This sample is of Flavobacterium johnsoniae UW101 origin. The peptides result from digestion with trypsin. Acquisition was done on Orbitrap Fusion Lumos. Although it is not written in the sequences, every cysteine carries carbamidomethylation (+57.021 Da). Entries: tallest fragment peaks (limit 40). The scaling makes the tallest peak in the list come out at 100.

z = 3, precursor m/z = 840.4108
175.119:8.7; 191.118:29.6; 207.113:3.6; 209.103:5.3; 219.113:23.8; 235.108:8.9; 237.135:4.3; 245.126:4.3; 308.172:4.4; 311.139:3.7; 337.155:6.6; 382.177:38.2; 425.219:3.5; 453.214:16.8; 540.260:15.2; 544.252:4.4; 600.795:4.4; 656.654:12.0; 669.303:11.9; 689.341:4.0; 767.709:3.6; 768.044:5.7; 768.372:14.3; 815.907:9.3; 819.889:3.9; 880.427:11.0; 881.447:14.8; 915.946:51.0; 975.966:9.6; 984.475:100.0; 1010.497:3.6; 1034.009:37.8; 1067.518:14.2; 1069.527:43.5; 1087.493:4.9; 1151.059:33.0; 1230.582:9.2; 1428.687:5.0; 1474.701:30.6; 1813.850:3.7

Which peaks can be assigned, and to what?
y1 at 175.119, y4 at 540.260, y5 at 669.303, y6 at 768.372, y7 at 881.447, y8 at 1010.497, y9 at 1067.518, y10 at 1230.582, y12 at 1474.701, y13^2 at 815.907, y14^2 at 880.427, y15^2 at 915.946, y16^2 at 984.475, y17^2 at 1034.009, y18^2 at 1069.527, y19^2 at 1151.059, y19^3 at 767.709, b2 at 219.113, b3 at 382.177, b4 at 453.214, b6 at 689.341, b14^2 at 819.889, y2-NH3 at 245.126, y15-NH3 at 1813.850, y16-NH3^2 at 975.966, a2 at 191.118, a4 at 425.219, int YA-CO at 207.113, int HA at 209.103, int YA at 235.108, int VH at 237.135, int AVH at 308.172, int FY at 311.139, y19^3 isotope at 768.044

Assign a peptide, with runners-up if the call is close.
AFYAVHAERPFYGELVEFMSR, confident, 99%